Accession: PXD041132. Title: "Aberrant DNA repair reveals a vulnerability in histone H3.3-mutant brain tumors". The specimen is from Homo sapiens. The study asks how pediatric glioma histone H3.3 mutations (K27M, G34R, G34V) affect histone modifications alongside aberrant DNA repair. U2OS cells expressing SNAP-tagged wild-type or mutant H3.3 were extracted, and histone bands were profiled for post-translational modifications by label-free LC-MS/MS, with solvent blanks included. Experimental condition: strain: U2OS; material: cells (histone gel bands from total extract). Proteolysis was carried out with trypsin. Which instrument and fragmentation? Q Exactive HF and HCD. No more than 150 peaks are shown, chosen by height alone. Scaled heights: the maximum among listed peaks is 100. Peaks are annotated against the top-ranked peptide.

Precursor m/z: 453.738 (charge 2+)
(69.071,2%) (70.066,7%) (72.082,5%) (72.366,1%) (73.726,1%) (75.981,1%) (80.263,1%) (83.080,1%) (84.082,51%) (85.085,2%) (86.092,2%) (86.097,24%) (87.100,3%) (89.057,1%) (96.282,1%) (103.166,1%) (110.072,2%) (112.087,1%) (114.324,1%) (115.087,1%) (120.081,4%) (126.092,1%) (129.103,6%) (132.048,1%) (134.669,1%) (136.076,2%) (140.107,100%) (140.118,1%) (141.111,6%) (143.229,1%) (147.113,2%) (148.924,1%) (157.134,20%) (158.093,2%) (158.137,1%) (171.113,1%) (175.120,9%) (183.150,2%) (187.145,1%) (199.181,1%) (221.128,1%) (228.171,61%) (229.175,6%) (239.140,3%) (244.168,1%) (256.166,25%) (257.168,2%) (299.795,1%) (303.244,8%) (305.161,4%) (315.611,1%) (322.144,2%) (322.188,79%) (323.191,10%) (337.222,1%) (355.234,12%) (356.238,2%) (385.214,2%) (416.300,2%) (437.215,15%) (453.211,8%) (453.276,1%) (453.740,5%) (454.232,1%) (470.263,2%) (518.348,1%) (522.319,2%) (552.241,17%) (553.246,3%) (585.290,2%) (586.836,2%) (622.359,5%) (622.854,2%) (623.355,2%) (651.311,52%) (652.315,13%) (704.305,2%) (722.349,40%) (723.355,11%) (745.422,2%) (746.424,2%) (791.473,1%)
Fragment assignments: 175.12 is y1 +R; 322.19 is y2 +F; 437.22 is y3 +D; 552.24 is y4 +D; 651.31 is y5 +V; 722.35 is y6 +A; 256.17 is b2 +K[+56.0262]A; 355.23 is b3 +V; 470.26 is b4 +D; 585.29 is b5 +D; 158.09 is y1-NH3; 305.16 is y2-NH3; 239.14 is b2-NH3; 337.22 is b3-H2O; 157.13 is a1; 228.17 is a2; 453.74 is p++; 171.11 is internal AV; 72.08 is V immonium; 112.09 is R-NH3 immonium; 120.08 is F immonium; 158.14 is a1 iso1; 229.18 is a2 iso1; 257.17 is b2 iso1; 323.19 is y2 iso1; 356.24 is b3 iso1; 553.25 is y4 iso1; 652.32 is y5 iso1; 723.36 is y6 iso1
Call: K[+56.0262]AVDDFR (prob. 0.85); or something unlisted (prob. 0.15)
PTMs: propionylation on K1
Formula: C40H63N11O13
Cleavages seen: 6 of 6
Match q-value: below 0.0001
Protein: V-type proton ATPase subunit C 1 (ATP6V1C1, P21283)
Protein positions: 232-238
Organism: Homo sapiens
Precursor neutral mass: 905.461 Da
Stretches of unproven order: none